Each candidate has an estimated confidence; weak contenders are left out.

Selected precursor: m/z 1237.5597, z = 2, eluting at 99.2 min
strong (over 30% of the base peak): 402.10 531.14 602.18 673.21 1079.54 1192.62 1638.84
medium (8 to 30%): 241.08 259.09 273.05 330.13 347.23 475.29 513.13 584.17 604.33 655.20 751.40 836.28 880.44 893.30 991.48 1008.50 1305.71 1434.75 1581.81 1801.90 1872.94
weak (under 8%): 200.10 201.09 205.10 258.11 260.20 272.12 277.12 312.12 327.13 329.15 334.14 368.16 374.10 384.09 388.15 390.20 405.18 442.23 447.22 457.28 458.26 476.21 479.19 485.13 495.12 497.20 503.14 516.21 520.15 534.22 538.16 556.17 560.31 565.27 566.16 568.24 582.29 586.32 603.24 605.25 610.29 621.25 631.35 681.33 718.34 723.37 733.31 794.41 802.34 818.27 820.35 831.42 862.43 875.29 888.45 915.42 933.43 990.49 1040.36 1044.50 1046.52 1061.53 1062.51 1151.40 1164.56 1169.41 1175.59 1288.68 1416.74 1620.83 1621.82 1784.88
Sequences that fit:
* C[Pyro-carbamidomethyl]EEEAAYGFELLAQEFEQSIK [likely, 75%]
* other [unlikely, 25%]
Measured neutral mass: 2473.105 Da
Identified fragments:
| m/z | ion |
|---|---|
| 200.10 | int(AQ) |
| 201.09 | int(EA) |
| 205.10 | int(GF) |
| 241.08 | int(EE-18) |
| 258.11 | int(QE) |
| 259.09 | int(EE) |
| 260.20 | y2 |
| 272.12 | int(EAA) |
| 273.05 | b2 |
| 277.12 | int(FE) |
| 312.12 | int(EEA-18) |
| 329.15 | int(AQE) |
| 330.13 | int(EEA) |
| 334.14 | int(GFE) |
| 347.23 | y3 |
| 368.16 | int(YGF) |
| 374.10 | a3 |
| 384.09 | b3-18 |
| 390.20 | int(FEL) |
| 402.10 | b3 |
| 405.18 | int(QEF) |
| 442.23 | int(LAQE) |
| 447.22 | int(GFEL) |
| 457.28 | y4-18 |
| 458.26 | y4-17 |
| 475.29 | y4 |
| 476.21 | int(AQEF) |
| 497.20 | int(YGFE) |
| 503.14 | a4 |
| 513.13 | b4-18 |
| 531.14 | b4 |
| 534.22 | int(QEFE) |
| 584.17 | b5-18 |
| 586.32 | y5-18 |
| 602.18 | b5 |
| 604.33 | y5 |
| 655.20 | b6-18 |
| 673.21 | b6 |
| 751.40 | y6 |
| 818.27 | b7-18 |
| 836.28 | b7 |
| 862.43 | y7-18 |
| 875.29 | b8-18 |
| 880.44 | y7 |
| 893.30 | b8 |
| 990.49 | y8-18 |
| 991.48 | y8-17 |
| 1008.50 | y8 |
| 1040.36 | b9 |
| 1061.53 | y9-18 |
| 1062.51 | y9-17 |
| 1079.54 | y9 |
| 1151.40 | b10-18 |
| 1169.41 | b10 |
| 1175.59 | y10-17 |
| 1192.62 | y10 |
| 1288.68 | y11-17 |
| 1305.71 | y11 |
| 1416.74 | y12-18 |
| 1434.75 | y12 |
| 1581.81 | y13 |
| 1620.83 | y14-18 |
| 1621.82 | y14-17 |
| 1638.84 | y14 |
| 1784.88 | y15-17 |
| 1801.90 | y15 |
| 1872.94 | y16 |

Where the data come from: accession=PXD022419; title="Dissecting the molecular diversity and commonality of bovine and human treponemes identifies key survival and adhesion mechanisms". Sample conditions: organism: Treponema phagedenis; material: cell pellet. Digestion enzyme: trypsin. Which instrument? Q Exactive.